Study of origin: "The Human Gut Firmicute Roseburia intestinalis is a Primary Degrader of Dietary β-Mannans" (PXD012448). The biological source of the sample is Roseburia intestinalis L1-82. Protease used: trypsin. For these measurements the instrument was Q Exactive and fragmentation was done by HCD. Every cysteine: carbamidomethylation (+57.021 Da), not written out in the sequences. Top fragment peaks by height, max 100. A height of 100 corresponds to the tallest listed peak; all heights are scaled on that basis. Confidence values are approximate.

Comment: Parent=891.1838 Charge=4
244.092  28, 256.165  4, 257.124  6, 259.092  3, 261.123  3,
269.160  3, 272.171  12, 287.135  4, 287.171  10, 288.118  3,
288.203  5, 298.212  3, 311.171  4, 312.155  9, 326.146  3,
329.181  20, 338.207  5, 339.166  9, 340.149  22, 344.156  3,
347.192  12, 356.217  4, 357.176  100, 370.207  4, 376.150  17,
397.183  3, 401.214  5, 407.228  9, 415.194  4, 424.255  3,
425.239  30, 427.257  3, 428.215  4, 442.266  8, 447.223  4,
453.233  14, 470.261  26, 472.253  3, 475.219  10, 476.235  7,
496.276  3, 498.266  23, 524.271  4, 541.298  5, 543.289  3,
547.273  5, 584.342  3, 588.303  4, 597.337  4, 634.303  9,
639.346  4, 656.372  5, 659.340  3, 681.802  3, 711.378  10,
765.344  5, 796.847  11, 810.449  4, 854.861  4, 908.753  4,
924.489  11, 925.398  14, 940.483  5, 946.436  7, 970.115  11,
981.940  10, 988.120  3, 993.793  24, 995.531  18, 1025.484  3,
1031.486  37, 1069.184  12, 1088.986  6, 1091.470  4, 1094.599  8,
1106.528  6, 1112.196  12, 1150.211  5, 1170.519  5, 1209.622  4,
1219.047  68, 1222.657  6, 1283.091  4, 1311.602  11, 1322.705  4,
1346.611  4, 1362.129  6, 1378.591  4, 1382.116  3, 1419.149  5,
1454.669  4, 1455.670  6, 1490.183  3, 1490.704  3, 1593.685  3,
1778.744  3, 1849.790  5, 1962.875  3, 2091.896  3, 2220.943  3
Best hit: LNEILAANTGKPYDVIAADTERDYYMSAEEAK (prob. 0.99)
Mods: none
Calculated mass: 3560.6981 Da
Error: +2.2 ppm
Cleavages seen: 24 of 31
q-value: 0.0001
Protein match: ATP-dependent Clp protease proteolytic subunit (clpP, C7GE01)
Protein positions: 150-181
Species: Roseburia intestinalis
Residues whose order the peaks leave open: D14-V15, A18-D19, T20-E21, R22-D23, E30-K32
Fragment assignments:
b3	357.176
y21 2+	1219.047
internal NE	244.092
b4	470.261
y27 3+	993.793
b3-NH3	340.149
a3	329.181
internal PYD	376.150
y16 2+	925.398
b4-NH3	453.233
y29 3+	1069.184
y3	347.192
y30 3+	1112.196
y23 2+	1311.602
y26 3+	970.115
y13 2+	796.847
internal PYDV	475.219
y17 2+	981.940
internal TGK	287.171
b3-H2O	339.166
y6	634.303
a4	442.266
y25 3+	946.436
y4	476.235
internal AAN	257.124
y19 2+	1088.986
y24 2+	1362.129
y5	547.273
y7	765.344
y20 2+	1170.519
internal EIL-H2O	338.207
y31 3+	1150.211
y16	1849.790
y25 2+	1419.149
y22 2+	1283.091
internal LAAN	370.207
y9	1091.470
internal PYDVI	588.303
internal LAA	256.165
internal ANT	287.135
internal EIL	356.217
y26 2+	1454.669
internal ILA	298.212
y11 2+	681.802
internal ANTG	344.156
internal TGK-H2O	269.160
y15	1778.744
internal EE	259.092
internal EILA	427.257
y17	1962.875
internal PYDVIA	659.340
internal PY	261.123
internal ADT	288.118
y27 2+	1490.183
Probably mixed in: LKVDYYGTPTAIQQVANVNVPEPR, 3+, precursor 891.47. Ions: y2 272.171, y3 401.214, y4 498.266, y5 597.337, y6 711.378, y7 810.449, y8 924.489, y9 995.531, y10 1094.599, y11 1222.657, b12 1322.705